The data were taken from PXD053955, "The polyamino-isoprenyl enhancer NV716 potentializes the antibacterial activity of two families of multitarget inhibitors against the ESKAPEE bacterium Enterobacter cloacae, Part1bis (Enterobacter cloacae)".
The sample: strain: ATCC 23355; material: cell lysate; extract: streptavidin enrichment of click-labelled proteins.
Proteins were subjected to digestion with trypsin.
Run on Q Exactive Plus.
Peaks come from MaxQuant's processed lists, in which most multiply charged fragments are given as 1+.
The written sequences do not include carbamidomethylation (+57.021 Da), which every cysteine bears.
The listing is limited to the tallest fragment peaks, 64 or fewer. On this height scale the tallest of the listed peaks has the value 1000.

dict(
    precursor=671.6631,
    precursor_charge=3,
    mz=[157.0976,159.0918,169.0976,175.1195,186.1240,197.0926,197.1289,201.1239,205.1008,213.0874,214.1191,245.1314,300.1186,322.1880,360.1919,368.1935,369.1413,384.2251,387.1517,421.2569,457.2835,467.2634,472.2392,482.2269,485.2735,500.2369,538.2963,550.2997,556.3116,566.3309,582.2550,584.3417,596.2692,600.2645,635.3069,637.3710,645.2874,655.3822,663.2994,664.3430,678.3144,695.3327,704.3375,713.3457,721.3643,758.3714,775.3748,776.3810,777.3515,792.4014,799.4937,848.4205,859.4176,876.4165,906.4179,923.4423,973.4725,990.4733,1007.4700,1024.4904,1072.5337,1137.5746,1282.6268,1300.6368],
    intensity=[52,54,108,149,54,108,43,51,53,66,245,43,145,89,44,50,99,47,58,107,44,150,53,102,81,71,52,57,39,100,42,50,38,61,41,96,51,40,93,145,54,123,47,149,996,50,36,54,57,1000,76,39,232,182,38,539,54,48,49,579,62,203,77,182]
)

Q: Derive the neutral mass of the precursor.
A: 2011.967 Da, obtained as 3 × (m/z − 1.00728).

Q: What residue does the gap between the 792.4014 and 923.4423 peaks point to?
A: The gap amounts to 131.0409; the matching residue is methionine (M) at residue mass 131.0405.

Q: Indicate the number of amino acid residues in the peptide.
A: A total of 18 residues.

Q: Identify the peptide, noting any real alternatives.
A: VNPDSSIYLTMAGNEVFR - 99%

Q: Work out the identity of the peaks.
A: [(175.1195, "y1"), (186.1240, "a2"), (197.0926, "b2-NH3"), (201.1239, "int. SI"), (213.0874, "int. PD"), (214.1191, "b2"), (300.1186, "int. PDS"), (322.1880, "y2"), (387.1517, "int. PDSS"), (421.2569, "y3"), (500.2369, "int. PDSSI"), (550.2997, "y4"), (582.2550, "b6-H2O"), (600.2645, "b6"), (663.2994, "int. PDSSIY"), (664.3430, "y5"), (695.3327, "b7-H2O"), (704.3375, "y6-NH3"), (713.3457, "b7"), (721.3643, "y6"), (775.3748, "y7-NH3"), (792.4014, "y7"), (848.4205, "a8"), (876.4165, "b8"), (906.4179, "y8-NH3"), (923.4423, "y8"), (1007.4700, "y9-NH3"), (1024.4904, "y9"), (1072.5337, "b10-H2O"), (1137.5746, "y10"), (1282.6268, "y11-H2O"), (1300.6368, "y11")]

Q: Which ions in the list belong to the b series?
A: b2, b6, b7 and b8.

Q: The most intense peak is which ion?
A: At m/z 792.4014: y7, corresponding to the last 7 residues (AGNEVFR), charge 1+.